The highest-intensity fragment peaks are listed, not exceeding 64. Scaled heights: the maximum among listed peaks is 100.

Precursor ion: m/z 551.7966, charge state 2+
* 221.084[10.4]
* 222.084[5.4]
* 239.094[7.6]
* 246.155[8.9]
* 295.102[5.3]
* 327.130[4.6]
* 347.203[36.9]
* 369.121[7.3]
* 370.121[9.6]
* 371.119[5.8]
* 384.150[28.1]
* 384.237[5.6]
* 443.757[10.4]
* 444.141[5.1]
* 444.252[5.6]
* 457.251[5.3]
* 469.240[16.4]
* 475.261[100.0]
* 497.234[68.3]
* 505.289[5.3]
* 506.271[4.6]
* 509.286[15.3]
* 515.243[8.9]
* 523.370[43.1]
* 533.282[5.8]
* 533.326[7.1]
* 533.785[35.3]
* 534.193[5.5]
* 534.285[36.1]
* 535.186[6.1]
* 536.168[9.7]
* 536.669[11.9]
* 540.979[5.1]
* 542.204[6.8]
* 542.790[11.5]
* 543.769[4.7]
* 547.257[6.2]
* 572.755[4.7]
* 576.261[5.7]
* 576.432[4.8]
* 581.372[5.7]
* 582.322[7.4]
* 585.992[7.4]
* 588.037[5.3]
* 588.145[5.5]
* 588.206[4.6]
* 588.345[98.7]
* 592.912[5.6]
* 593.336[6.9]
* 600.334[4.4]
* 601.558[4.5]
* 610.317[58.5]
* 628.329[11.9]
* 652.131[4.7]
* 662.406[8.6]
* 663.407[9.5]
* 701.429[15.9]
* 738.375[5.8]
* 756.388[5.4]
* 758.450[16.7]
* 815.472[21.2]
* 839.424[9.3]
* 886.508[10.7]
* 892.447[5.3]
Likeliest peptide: ESAGGLIQTAR (confident)
Mods: none; Molecular formula: C45H79N15O17; Precursor mass error: +0.7 ppm; Explained intensity: 58%; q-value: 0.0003; Protein: Talin-1 (TLN1, Q9Y490); Location: 1608-1618
Matched peaks: y2 at 246.155 | y3 at 347.203 | y4 at 475.261 | y5 at 588.345 | y6 at 701.429 | y7 at 758.450 | y8 at 815.472 | y9 at 886.508 | y9²⁺ at 443.757 | b6 at 515.243 | b7 at 628.329 | b8 at 756.388 | y4-H2O at 457.251 | b4-H2O at 327.130 | b5-H2O at 384.150 | b6-H2O at 497.234 | b7-H2O at 610.317 | b8-H2O at 738.375 | b9-H2O at 839.424 | a7 at 600.334 | parent-H2O²⁺ at 542.790

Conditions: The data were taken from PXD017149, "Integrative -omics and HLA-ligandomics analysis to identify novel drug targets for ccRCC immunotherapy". Sample species: Homo sapiens. Sample conditions: material: tumor tissue; clinical group: clear cell renal cell carcinoma; extract: HLA class I peptides (W6/32 immunoprecipitation). Protease treatment was omitted before the peptides were measured. The instrument in this experiment was LTQ Orbitrap; ions were fragmented by CID.